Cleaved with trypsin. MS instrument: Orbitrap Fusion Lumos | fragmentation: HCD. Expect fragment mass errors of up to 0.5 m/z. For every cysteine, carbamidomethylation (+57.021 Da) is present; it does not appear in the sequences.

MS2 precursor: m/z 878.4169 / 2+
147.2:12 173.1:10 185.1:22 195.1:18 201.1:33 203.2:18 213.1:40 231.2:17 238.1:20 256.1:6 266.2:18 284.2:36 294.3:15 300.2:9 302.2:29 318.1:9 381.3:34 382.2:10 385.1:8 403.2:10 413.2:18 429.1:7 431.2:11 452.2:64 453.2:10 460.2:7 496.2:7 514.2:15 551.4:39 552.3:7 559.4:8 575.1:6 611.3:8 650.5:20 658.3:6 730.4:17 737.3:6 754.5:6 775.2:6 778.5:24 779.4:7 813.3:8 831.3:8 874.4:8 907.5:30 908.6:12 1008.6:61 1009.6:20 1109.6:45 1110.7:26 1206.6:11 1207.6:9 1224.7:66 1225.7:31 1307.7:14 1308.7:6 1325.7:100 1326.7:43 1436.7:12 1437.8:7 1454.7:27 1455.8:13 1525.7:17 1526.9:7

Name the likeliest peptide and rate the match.
ETAETDTTEQVVASFK
P(correct): 99%

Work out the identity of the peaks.
147.2 = y1; 203.2 = a2; 213.1 = b2-H2O; 231.2 = b2; 284.2 = b3-H2O; 294.3 = y2; 302.2 = b3; 381.3 = y3; 382.2 = y3 13C; 403.2 = a4; 413.2 = b4-H2O; 431.2 = b4; 452.2 = y4; 453.2 = y4 13C; 514.2 = b5-H2O; 551.4 = y5; 552.3 = y5 13C; 650.5 = y6; 730.4 = b7-H2O; 754.5 = y14-H2O 2+; 778.5 = y7; 779.4 = y7 13C; 831.3 = b8-H2O; 907.5 = y8; 908.6 = y8 13C; 1008.6 = y9; 1009.6 = y9 13C; 1109.6 = y10; 1110.7 = y10 13C; 1206.6 = y11-H2O; 1224.7 = y11; 1225.7 = y11 13C; 1307.7 = y12-H2O; 1325.7 = y12; 1326.7 = y12 13C; 1436.7 = y13-H2O; 1454.7 = y13; 1455.8 = y13 13C; 1525.7 = y14; 1526.9 = y14 13C

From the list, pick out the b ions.
b2, b3 and b4.

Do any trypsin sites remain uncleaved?
Zero.

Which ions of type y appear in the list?
y1, y2, y3, y4, y5, y6, y7, y8, y9, y10, y11, y12, y13 and y14.